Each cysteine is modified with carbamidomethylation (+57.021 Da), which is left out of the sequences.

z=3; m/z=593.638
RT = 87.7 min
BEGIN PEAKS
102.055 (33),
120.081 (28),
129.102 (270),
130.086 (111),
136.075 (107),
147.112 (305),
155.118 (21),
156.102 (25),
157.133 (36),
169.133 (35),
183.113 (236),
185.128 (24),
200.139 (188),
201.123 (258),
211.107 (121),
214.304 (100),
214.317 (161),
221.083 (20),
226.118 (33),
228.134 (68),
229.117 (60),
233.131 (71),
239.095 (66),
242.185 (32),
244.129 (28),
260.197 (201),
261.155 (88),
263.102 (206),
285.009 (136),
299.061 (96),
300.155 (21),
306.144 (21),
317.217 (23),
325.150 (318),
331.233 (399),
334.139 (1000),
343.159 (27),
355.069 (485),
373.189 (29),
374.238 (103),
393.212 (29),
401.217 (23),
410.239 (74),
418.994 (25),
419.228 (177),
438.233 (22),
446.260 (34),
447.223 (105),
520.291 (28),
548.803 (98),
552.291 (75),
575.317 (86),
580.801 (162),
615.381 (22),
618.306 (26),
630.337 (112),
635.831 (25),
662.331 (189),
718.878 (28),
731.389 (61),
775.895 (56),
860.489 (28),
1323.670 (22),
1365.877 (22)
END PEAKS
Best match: EVNLYGPM(+15.99)KLEDINK (near certain, 99%)
Modifications: oxidation on M8 | Monoisotopic mass: 1777.8920 Da | Matched intensity: 38% | Source protein: 3-dehydroquinate dehydratase (aroQ, B9L5V9) | Protein positions: 18-32
Explained peaks: {"147.112": "y1", "261.155": "y2", "374.238": "y3", "618.306": "y5", "731.389": "y6", "552.291": "y9++", "580.801": "y10++", "662.331": "y11++", "718.878": "y12++", "775.895": "y13++", "229.117": "b2", "343.159": "b3", "129.102": "y1-H2O", "130.086": "y1-NH3", "244.129": "y2-NH3", "520.291": "y9-CH4SO++", "548.803": "y10-CH4SO++", "630.337": "y11-CH4SO++", "211.107": "b2-H2O", "325.150": "b3-H2O", "438.233": "b4-H2O", "102.055": "a1", "201.123": "a2", "373.189": "int(PM(+15.99)K)", "136.075": "imm. Y"}

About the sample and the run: Sample from Nautilia sp. PV-1. Digestion enzyme: trypsin. Spectra were acquired on Q Exactive HF.